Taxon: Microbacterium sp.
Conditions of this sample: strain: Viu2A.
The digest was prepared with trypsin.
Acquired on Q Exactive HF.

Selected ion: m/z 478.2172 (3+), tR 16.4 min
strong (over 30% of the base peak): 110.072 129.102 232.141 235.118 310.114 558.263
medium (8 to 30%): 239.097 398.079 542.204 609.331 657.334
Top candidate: TMHGDPHVPNDGR
Chance of being right: 90%
Chemical formula: C58H89N21O20S
Precursor mass error: -1.1 ppm
Explained intensity: 75%
Bonds covered: 4 of 12
Measured neutral mass: 1431.630 Da
Peaks accounted for: {"110.072": "H immonium", "232.141": "y2", "235.118": "int PH", "310.114": "int HGD", "542.204": "b5", "558.263": "y5", "657.334": "y6"}